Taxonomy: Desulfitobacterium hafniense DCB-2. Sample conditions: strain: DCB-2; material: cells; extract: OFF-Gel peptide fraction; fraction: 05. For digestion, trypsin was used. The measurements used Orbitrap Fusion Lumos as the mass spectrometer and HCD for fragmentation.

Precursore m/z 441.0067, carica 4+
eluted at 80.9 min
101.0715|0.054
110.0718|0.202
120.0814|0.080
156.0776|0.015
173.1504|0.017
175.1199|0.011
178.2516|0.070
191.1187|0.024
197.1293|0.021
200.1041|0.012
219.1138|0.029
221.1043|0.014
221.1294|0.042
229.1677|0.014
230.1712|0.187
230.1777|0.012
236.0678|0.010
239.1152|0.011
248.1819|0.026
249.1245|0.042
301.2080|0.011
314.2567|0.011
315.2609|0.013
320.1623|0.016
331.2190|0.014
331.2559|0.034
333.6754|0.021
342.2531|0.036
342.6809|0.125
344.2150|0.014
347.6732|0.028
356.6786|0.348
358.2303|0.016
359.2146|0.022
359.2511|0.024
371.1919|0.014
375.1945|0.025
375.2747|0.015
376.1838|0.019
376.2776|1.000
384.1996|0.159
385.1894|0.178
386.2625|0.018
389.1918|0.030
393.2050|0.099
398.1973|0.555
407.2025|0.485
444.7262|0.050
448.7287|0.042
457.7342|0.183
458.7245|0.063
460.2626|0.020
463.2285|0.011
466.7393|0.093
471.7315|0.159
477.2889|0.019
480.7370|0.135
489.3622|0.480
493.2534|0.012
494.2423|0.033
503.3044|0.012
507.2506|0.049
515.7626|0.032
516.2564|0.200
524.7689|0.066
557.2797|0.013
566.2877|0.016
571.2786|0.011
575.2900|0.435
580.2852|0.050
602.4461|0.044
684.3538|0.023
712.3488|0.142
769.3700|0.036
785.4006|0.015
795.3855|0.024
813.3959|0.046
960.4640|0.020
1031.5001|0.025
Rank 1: [TMT6plex]-ETDHTFAQIIK[TMT6plex], secure, 99%
Precursor error: +5.8 ppm | Matched intensity: 75% | Bond coverage: 10 of 10 | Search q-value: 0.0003 | Measured neutral mass: 1759.998 Da | Residues the ladder does not order: none
Fragment assignments:
376.2776 y1 +K[TMT6plex]
489.3622 y2 +I
602.4461 y3 +I
359.2146 b1 +[TMT6plex]-E
460.2626 b2 +T
575.2900 b3 +D
712.3488 b4 +H
356.6786 b4^2+
813.3959 b5 +T
407.2025 b5^2+
960.4640 b6 +F
480.7370 b6^2+
1031.5001 b7 +A
516.2564 b7^2+
580.2852 b8^2+ +Q
359.2511 y1-NH3
557.2797 b3-H2O
347.6732 b4-H2O^2+
795.3855 b5-H2O
398.1973 b5-H2O^2+
471.7315 b6-H2O^2+
507.2506 b7-H2O^2+
571.2786 b8-H2O^2+
331.2190 a1
684.3538 a4
785.4006 a5
191.1187 int FA-CO
200.1041 int AQ
219.1138 int FA
221.1043 int HT-H2O
221.1294 int TF-CO
239.1152 int HT
249.1245 int TF
320.1623 int TFA
101.0715 Imm-Q
110.0718 Imm-H
120.0814 Imm-F
230.1712 intact tag